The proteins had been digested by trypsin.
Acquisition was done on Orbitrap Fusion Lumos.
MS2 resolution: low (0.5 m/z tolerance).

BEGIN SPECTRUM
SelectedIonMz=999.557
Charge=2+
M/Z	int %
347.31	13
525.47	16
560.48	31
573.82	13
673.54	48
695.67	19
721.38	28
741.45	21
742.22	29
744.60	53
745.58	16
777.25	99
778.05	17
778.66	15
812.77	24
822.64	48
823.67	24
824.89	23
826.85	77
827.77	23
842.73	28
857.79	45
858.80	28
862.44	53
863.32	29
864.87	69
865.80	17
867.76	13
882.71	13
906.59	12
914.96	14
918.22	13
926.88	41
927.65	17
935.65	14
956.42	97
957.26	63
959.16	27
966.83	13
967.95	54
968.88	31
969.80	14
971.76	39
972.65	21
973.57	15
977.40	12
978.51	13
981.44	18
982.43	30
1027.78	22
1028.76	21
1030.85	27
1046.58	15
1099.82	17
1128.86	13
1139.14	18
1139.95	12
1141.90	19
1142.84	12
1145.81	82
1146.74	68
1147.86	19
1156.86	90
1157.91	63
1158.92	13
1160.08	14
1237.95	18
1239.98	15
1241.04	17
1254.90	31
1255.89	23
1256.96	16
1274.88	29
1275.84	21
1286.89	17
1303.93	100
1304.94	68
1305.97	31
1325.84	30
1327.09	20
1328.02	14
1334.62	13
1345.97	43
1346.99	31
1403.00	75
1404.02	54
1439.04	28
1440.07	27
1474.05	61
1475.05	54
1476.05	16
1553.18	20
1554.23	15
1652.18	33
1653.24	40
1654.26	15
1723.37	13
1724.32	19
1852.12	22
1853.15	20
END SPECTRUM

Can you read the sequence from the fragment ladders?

The 2+ precursor at m/z 999.557 corresponds to a neutral mass of 1997.099 Da.

y series read C-terminus first; origin at water plus a proton (19.018):
y? 347.31: +328.29 = a gap of unknown composition
y? 560.48: +213.17 = a gap (could be G + R, or N + V, in either order)
y? 673.54: +113.06 = L/I
y? 744.60: +71.06 = A
y? 857.79: +113.19 = L/I
y? 971.76: +113.97 = N
y? 1099.82: +128.06 = K/Q
y? 1156.86: +57.04 = G
y? 1303.93: +147.07 = perhaps F, or M(+15.99)
y? 1403.00: +99.07 = V
y? 1474.05: +71.05 = A
Remainder from the last y ion to MH+: 524.06 = a gap of unknown composition

Stepping through the b ions from the N-terminus, beginning from a proton (1.007):
b? 525.47: +524.46 = a gap of unknown composition
b? 695.67: +170.20 = a gap (could be A + V, or G + L/I, in either order)
b? 842.73: +147.06 = perhaps F, or M(+15.99)
b? 1027.78: +185.05 = a gap (could be A + N, or G + K/Q, in either order)
b? 1141.90: +114.12 = N
b? 1254.90: +113.00 = L/I
b? 1325.84: +70.94 = A
b? 1439.04: +113.20 = L/I
b? 1553.18: +114.14 = N
b? 1652.18: +99.00 = V
b? 1852.12: +199.94 = a gap (could be A + E, or C + P, or L/I + S, or T + V, in either order)
From the final b ion to the full peptide (MH+, water subtracted): 127.98 = K/Q

Result: (524.46 Da)AV(147.06 Da)G(K/Q)NLALNV(199.94 Da)(K/Q), incomplete where a mass is shown. Mass does not tell L from I, so L stands for either.

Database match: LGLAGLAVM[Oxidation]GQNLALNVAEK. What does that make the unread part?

LGLAGL accounts for the 524.46 gap (calc. 524.332).
M[Oxidation] accounts for the 147.06 gap (calc. 147.035).
AE accounts for the 199.94 gap (calc. 200.080).
Calculated mass 1997.098 Da; observed 1997.099 Da.

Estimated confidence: 95%
Peak identities: 1303.93 -> y12, 1156.86 -> y11, 1403.00 -> y13, 1304.94 -> y12 iso1, 1157.91 -> y11 iso1, 1474.05 -> y14, 1404.02 -> y13 iso1, 1475.05 -> y14 iso1, 744.60 -> y7, 673.54 -> y6, 822.64 -> y16++, 857.79 -> y8, 1653.24 -> b17 iso1, 971.76 -> y9, 1652.18 -> b17, 560.48 -> y5, 1254.90 -> b13, 1325.84 -> b14, 1439.04 -> b15, 858.80 -> y8 iso1, 842.73 -> b9, 1440.07 -> b15 iso1, 1255.89 -> b13 iso1, 1852.12 -> b19, 1027.78 -> b11, 972.65 -> y9 iso1, 1853.15 -> b19 iso1, 1553.18 -> b16, 695.67 -> b8, 1141.90 -> b12, 1237.95 -> b13-NH3, 1286.89 -> y12-NH3, 1099.82 -> y10, 525.47 -> b6, 745.58 -> y7 iso1, 1554.23 -> b16 iso1, 914.96 -> y18++, 347.31 -> y3, 1142.84 -> b12 iso1